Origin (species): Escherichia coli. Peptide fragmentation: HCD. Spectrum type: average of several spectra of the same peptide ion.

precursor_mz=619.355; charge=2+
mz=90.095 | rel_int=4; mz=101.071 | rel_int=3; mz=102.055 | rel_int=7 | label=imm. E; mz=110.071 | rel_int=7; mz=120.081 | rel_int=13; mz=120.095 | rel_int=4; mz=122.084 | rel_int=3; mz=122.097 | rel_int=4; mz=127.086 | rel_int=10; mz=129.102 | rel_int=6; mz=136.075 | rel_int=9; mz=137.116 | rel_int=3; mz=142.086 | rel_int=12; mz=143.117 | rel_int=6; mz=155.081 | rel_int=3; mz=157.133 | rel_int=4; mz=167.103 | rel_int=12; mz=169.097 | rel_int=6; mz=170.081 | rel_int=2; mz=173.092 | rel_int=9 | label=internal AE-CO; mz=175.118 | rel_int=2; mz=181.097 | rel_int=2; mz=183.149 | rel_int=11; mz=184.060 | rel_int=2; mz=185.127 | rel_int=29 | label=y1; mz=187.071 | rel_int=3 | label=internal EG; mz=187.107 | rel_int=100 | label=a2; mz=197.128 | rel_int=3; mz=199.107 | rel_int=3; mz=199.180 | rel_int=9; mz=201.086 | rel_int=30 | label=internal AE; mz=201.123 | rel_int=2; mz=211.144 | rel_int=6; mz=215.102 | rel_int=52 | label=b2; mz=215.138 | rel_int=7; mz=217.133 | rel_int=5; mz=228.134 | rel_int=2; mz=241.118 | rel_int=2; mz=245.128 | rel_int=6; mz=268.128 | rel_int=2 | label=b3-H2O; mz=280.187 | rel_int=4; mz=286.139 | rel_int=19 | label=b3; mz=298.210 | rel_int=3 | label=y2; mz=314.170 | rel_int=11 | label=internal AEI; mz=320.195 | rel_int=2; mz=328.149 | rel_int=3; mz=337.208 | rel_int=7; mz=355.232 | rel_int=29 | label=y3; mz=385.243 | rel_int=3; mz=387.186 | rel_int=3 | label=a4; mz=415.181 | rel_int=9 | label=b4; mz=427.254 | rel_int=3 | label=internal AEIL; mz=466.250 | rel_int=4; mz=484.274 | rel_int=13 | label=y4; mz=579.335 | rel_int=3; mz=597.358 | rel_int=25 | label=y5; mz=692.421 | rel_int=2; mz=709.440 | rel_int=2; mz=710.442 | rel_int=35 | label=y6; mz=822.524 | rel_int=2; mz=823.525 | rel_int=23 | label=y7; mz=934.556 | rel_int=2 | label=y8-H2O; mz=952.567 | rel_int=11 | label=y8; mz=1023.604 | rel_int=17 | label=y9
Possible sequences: {"DVAEILLEGLR[+10.0083]": "99%"}
PTMs: a heavy SILAC label on R11
Molecular formula: C48[13C]6H94N10[15N]4O18
Intensity explained: 68%
Stretches of unproven order: D1-V2